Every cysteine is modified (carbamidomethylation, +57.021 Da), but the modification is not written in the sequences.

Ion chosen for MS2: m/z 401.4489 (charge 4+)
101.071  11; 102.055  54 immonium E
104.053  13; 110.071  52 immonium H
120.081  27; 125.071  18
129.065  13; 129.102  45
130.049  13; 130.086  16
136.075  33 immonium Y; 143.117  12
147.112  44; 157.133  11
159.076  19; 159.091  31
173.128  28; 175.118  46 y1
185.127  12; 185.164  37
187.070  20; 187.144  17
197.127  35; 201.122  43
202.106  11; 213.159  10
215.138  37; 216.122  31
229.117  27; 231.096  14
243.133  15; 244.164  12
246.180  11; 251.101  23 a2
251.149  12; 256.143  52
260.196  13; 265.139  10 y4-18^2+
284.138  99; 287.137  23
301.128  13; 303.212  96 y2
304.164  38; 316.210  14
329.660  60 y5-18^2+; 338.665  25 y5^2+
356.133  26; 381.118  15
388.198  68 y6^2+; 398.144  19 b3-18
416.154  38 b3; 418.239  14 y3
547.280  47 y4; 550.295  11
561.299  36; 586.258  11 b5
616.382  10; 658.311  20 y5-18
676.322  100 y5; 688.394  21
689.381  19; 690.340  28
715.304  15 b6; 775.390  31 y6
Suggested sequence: DYHIGELVEEDKR [99%]
Elemental formula: C69H107N19O25; Calculated monoisotopic mass: 1601.7686 Da; Precursor mass error: -1.3 ppm; Explained intensity: 42%; Protein match: Cytochrome b5 (LOC116288336, A0A6P8H6I2); Location: 77-89; Neutral mass: 1601.766 Da; Stretches of unproven order: D1-H3, I4-G5

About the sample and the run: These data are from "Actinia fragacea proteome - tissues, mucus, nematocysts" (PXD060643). The biological material was derived from Actinia fragacea. Proteolytic enzyme: trypsin. The mass spectrometer used was Q Exactive HF, with HCD as the fragmentation method.